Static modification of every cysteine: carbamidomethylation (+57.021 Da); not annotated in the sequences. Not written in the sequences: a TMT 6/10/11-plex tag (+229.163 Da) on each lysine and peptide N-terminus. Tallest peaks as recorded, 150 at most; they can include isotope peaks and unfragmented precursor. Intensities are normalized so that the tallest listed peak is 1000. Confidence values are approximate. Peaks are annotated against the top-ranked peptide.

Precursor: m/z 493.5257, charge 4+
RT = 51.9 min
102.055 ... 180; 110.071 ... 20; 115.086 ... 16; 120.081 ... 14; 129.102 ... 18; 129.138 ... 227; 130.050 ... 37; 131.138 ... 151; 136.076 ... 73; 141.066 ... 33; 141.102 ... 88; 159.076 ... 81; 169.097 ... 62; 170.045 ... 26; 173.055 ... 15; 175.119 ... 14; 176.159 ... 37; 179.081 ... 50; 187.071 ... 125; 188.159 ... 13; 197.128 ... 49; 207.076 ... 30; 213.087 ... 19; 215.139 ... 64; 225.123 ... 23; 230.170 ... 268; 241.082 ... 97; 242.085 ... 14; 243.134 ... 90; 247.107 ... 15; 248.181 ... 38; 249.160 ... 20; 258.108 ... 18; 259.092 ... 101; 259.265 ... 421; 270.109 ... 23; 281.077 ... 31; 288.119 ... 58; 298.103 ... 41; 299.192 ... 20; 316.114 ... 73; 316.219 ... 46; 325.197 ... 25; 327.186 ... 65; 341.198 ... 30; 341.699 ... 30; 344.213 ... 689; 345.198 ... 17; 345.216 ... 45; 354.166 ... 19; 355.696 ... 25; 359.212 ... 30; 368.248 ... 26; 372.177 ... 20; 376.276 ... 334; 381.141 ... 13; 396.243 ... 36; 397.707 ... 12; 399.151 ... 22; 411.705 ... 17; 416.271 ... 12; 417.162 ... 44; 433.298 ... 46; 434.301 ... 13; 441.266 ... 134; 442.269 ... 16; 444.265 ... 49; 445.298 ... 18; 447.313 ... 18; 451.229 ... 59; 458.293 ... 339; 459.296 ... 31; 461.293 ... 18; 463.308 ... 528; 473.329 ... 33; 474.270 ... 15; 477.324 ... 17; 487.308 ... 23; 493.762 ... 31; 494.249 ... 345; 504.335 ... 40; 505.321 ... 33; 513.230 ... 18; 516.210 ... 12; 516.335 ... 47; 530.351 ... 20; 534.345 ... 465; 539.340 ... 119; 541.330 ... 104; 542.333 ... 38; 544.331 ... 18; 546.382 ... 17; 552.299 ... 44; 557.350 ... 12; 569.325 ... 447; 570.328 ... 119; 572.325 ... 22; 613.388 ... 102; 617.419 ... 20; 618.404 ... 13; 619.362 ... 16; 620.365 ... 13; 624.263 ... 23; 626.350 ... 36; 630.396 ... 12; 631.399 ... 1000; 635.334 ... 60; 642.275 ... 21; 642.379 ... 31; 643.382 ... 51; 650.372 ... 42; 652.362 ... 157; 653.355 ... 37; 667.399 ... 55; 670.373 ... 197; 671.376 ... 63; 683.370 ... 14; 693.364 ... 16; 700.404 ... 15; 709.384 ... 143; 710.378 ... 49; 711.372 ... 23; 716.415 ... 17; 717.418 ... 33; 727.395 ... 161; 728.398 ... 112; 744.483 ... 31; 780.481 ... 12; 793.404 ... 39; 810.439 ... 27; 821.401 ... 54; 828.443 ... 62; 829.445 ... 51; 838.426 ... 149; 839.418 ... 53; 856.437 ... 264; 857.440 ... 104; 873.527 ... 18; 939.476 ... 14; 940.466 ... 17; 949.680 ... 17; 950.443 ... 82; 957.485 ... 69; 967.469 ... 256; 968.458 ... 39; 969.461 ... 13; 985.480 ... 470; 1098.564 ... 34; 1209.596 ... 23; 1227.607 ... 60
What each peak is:
m/z 376.276: y1 +K
m/z 463.308: y2 +S
m/z 534.345: y3 +A
m/z 631.399: y4 +P
m/z 744.483: y5 +I
m/z 873.527: y6 +E
m/z 344.213: b1 +N
m/z 441.266: b2 +P
m/z 569.325: b3 +Q
m/z 670.373: b4 +T
m/z 727.395: b5 +G
m/z 856.437: b6 +E
m/z 985.480: b7 +E
m/z 1098.564: b8 +I
m/z 1227.607: b9 +E
m/z 445.298: y2-H2O
m/z 516.335: y3-H2O
m/z 613.388: y4-H2O
m/z 552.299: b3-NH3
m/z 652.362: b4-H2O
m/z 709.384: b5-H2O
m/z 838.426: b6-H2O
m/z 839.418: b6-NH3
m/z 967.469: b7-H2O
m/z 968.458: b7-NH3
m/z 1209.596: b9-H2O
m/z 316.219: a1
m/z 541.330: a3
m/z 642.379: a4
m/z 828.443: a6
m/z 957.485: a7
m/z 141.066: int. TG-H2O
m/z 141.102: int. PA-CO
m/z 159.076: int. TG
m/z 169.097: int. PA
m/z 187.071: int. GE
m/z 215.139: int. EI-CO
m/z 225.123: int. EI-H2O
m/z 241.082: int. EE-H2O
m/z 243.134: int. EI
m/z 259.092: int. EE
m/z 270.109: int. TGE-H2O
m/z 288.119: int. TGE
m/z 298.103: int. GEE-H2O
m/z 316.114: int. GEE
m/z 354.166: int. EEI-H2O
m/z 372.177: int. EEI
m/z 417.162: int. TGEE
m/z 513.230: int. PQTGE
m/z 642.275: int. PQTGEE
m/z 102.055: immonium E
m/z 230.170: intact tag
m/z 129.138: reporter ion
m/z 131.138: reporter ion
m/z 242.085: int. EE-H2O isotope
m/z 345.216: b1 isotope
m/z 442.269: b2 isotope
m/z 542.333: a3 isotope
m/z 570.328: b3 isotope
m/z 671.376: b4 isotope
m/z 728.398: b5 isotope
m/z 829.445: a6 isotope
m/z 857.440: b6 isotope
m/z 969.461: b7-NH3 isotope
Suggested sequence: NPQTGEEIEIPASK
How sure: 0.99
Competing matches: none found
Chemical formula: C80[13C]8H145N19[15N]2O29; Theoretical neutral mass: 1970.0726 Da; Precursor error: +0.5 ppm; Explained intensity: 71%; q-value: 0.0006; Protein's organism: Bacillus subtilis; Residues the ladder does not order: none

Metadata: The sample originates from Bacillus subtilis PY79. The sample: strain: PY79; material: mature spores; extract: high pH reversed-phase peptide fraction; fraction: 2. Cleavage enzyme: trypsin. The experiment used Orbitrap Fusion as its mass spectrometer.